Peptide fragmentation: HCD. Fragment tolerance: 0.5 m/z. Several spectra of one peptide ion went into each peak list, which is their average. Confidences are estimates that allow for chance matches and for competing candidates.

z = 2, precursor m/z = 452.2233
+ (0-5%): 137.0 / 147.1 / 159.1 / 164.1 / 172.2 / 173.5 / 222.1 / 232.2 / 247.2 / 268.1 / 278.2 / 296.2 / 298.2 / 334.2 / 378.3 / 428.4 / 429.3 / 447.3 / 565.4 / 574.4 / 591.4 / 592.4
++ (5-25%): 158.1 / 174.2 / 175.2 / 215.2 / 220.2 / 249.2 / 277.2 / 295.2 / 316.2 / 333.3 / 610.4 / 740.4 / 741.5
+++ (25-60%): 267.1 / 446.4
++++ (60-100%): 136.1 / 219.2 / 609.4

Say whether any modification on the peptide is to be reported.
None to report.

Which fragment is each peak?
158.1 -> y1-NH3; 175.2 -> y1; 215.2 -> y2-NH3; 232.2 -> y2; 267.1 -> a2; 277.2 -> b2-H2O; 295.2 -> b2; 316.2 -> y3-NH3; 333.3 -> y3; 428.4 -> y4-H2O; 429.3 -> y4-NH3; 446.4 -> y4; 447.3 -> y4 M+1; 591.4 -> y5-H2O; 592.4 -> y5-NH3; 609.4 -> y5; 610.4 -> y5 M+1; 740.4 -> y6; 741.5 -> y6 M+1

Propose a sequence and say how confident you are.
YMYLTGR (near certain, 99%)

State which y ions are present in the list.
y1, y2, y3, y4, y5 and y6.

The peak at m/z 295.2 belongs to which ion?
The identity of the m/z 295.2 peak is b2: the first 2 residues (YM), charge 1+.

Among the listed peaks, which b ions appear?
b2.